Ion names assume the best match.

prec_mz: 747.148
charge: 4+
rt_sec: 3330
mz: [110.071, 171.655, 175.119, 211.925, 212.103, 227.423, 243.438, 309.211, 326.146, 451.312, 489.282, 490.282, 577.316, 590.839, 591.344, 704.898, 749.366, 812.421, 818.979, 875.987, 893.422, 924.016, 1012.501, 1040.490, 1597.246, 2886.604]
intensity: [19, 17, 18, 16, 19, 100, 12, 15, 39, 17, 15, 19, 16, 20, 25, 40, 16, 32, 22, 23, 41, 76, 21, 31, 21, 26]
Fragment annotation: y1+ (175.119); internal PN (212.103); internal PNN (326.146); y5+ (489.282); b2+ (490.282); b3+ (577.316); y11++ (590.839); y11++ isotope (591.344); y13++ (704.898); b5+ (749.366); y8+ (812.421); b7+ (893.422); y17++ (924.016); a8+ (1012.501); b8+ (1040.490)
Top hit: [iTRAQ8plex]-NASGDSGFVPNNILDIVRPPESGLGR 90%
Modified residues: an iTRAQ 8-plex tag on the N-terminus
Calculated mass: 2984.5623 Da
Matched intensity: 60%
Bonds covered: 11 of 25
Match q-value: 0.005
Taxon: Capra hircus
Neutral mass: 2984.563 Da
Residues the ladder does not order: N1-A2, G4-D5, S6-G7, P10-I13, L14-D15, I16-R18, P19-E21, S22-G25

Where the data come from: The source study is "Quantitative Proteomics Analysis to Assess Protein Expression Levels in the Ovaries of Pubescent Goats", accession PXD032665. The analysed material came from Capra hircus. The sample: strain: Anhui white goat; material: ovary; itraq mix: prepubertal and pubertal ovaries. Enzyme: trypsin. Analysis was carried out on Q Exactive HF.